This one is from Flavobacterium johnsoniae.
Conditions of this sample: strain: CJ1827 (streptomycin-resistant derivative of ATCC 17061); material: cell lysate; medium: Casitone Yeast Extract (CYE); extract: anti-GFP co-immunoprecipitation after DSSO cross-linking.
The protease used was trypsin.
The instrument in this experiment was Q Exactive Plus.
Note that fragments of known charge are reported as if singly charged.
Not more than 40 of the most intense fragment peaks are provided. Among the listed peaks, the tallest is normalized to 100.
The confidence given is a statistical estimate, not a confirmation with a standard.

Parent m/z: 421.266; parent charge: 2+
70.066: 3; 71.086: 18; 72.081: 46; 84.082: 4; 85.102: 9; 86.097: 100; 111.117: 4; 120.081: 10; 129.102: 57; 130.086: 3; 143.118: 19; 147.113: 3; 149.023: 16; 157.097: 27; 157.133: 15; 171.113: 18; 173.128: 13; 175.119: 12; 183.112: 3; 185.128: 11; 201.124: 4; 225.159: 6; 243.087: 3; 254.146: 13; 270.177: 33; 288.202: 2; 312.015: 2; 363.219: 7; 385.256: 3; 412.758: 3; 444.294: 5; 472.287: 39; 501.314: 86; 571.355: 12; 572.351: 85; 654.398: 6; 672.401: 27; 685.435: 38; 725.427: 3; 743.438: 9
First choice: GVLAGGVLR - 0.99
Chemical formula: C37H68N12O10; Theoretical neutral mass: 840.5181 Da; Share of listed intensity explained: 62%; Bonds covered: 6 of 8; Protein: Large ribosomal subunit protein bL25 (rplY, A5FKV4); Organism: Flavobacterium johnsoniae; Stretches of unproven order: G1-V2, G6-V7
Assigned peaks:
| m/z | ion |
|---|---|
| 175.119 | y1 |
| 288.202 | y2 |
| 444.294 | y4 |
| 501.314 | y5 |
| 572.351 | y6 |
| 685.435 | y7 |
| 157.097 | b2 |
| 129.102 | a2 |
| 157.133 | LA-CO internal |
| 185.128 | LA internal |
| 72.081 | Imm-V |
| 86.097 | Imm-L/I |